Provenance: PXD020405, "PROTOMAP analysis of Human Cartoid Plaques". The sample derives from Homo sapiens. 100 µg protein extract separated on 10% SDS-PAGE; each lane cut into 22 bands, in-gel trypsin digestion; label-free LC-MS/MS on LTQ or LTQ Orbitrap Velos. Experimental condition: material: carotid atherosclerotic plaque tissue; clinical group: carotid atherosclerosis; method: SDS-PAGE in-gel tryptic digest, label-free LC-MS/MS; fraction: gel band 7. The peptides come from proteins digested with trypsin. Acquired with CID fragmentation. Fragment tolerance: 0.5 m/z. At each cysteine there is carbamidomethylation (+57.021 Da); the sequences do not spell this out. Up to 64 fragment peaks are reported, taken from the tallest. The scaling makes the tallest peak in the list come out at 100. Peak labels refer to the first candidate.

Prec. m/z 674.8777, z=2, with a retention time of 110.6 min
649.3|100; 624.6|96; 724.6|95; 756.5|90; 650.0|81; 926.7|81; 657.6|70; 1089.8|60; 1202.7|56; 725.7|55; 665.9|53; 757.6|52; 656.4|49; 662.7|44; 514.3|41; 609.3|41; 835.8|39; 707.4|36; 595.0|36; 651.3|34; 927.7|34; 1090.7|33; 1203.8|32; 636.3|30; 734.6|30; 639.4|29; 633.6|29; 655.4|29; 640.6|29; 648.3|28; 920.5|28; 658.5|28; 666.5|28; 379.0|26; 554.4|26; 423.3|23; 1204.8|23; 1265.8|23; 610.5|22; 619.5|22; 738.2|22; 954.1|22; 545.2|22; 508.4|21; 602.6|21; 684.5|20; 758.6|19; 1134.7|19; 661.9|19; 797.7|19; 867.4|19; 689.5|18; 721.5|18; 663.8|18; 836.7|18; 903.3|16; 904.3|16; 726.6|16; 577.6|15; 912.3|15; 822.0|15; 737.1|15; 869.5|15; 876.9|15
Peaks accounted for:
423.3: y3+
514.3: b4+
684.5: b6+
797.7: b7+
835.8: y7+
836.7: y7+ iso1
926.7: b8+
927.7: b8+ iso1
1089.8: b9+
1090.7: b9+ iso1
1202.7: b10+
1203.8: b10+ iso1
Proposed sequence: LREDAVLEYLK, 98%
Mods: none; Formula: C61H101N15O19; Theoretical neutral mass: 1347.7398 Da; Error: +0.8 ppm; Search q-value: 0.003; Measured neutral mass: 1347.741 Da; Termini: one end was not made by the enzyme